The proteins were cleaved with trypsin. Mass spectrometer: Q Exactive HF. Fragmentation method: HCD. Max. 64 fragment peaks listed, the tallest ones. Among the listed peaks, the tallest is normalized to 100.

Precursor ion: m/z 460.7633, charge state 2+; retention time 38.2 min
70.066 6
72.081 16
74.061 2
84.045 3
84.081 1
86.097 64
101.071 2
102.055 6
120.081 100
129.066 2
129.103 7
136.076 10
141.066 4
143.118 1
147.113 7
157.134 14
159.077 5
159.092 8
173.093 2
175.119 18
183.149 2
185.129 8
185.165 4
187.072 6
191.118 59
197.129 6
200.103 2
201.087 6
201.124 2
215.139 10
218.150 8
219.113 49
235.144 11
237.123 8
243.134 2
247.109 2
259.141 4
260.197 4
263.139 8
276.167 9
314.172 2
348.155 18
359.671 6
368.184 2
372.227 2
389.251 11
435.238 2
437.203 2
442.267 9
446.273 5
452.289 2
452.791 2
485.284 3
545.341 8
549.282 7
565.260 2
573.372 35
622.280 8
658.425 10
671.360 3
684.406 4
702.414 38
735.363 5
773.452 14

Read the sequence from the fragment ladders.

Neutral precursor mass: 919.512 Da, from m/z 460.7633 at charge 2+.

y series, C-terminal residue first, counted from water plus a proton (19.018):
y1 175.119: +156.101 = R
y2 276.167: +101.048 = T
y3 389.251: +113.084 = L/I
y5 573.372: +184.121 = a gap that fits A + L/I (order open)
y6 702.414: +129.042 = E
y7 773.452: +71.038 = A
From the last y ion to the whole peptide (MH+): 147.07 = F

b ions read from the N-terminal end; the starting point is a proton (1.007):
b2 219.113: +218.106 = a gap that fits A + F (order open)
b3 348.155: +129.042 = E

Partial sequence: FAE(184.121 Da)LTR. L is written for L/I.

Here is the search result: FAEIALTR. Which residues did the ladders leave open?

184.121: IA, 184.121 by calculation
Total: 919.513 Da calculated, 919.512 Da from the precursor.

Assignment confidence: almost certain, 99%
Identified fragments: y1 at 175.119, y2 at 276.167, y3 at 389.251, y5 at 573.372, y6 at 702.414, y7 at 773.452, b2 at 219.113, b3 at 348.155, y2-NH3 at 259.141, y3-NH3 at 372.227, y6-H2O at 684.406, a2 at 191.118, internal-IA-CO at 157.134, internal-AE-CO at 173.093, internal-IA at 185.129, internal-LT-H2O at 197.129, internal-AE at 201.087, internal-LT at 215.139, internal-EI at 243.134, internal-AEI at 314.172, immonium T at 74.061, immonium E-H2O at 84.045, immonium L/I at 86.097, immonium E at 102.055, immonium F at 120.081